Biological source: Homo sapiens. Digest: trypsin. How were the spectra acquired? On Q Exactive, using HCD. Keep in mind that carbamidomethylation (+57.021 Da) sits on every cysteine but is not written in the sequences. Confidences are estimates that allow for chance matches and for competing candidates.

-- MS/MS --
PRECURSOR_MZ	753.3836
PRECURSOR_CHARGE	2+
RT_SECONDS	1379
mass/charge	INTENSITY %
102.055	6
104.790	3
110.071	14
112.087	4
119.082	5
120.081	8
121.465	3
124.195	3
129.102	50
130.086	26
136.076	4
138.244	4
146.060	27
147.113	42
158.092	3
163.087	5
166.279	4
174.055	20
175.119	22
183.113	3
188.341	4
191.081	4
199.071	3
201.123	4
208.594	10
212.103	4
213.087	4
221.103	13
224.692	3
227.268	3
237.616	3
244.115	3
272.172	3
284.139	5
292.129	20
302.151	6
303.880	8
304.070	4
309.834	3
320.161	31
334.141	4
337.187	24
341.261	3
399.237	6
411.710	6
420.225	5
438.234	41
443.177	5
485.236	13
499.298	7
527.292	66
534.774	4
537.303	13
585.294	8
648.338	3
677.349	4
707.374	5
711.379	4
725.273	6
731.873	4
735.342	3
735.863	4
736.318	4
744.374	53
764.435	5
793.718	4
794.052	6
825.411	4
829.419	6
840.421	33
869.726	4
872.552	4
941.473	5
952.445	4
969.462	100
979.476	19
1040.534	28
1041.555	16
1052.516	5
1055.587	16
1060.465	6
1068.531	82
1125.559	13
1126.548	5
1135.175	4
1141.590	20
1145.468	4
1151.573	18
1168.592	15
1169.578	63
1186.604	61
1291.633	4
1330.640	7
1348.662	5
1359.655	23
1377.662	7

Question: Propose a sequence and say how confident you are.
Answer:
1) RELQPSEEVTW(kyn)K, 0.90

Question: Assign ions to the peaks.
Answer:
969.462,b8
1068.531,b9
527.292,b4
1169.578,b10
744.374,prec-H2O++
129.102,y1-H2O
147.113,y1
438.234,y3
840.421,b7
320.161,y2-NH3
1040.534,a9
130.086,y1-NH3
337.187,y2
1359.655,b11
292.129,internal TW(kyn)
1141.590,a10
979.476,y8
1151.573,b10-H2O
485.236,b8++
537.303,y4
585.294,b10++
499.298,a4
399.237,b3
102.055,immonium E
411.710,b7-H2O++
941.473,a8
443.177,internal PSEE
420.225,y3-H2O
201.123,internal VT
534.774,b9++
711.379,b6
112.087,immonium R-NH3
952.445,b8-NH3
183.113,internal VT-H2O
648.338,y5-H2O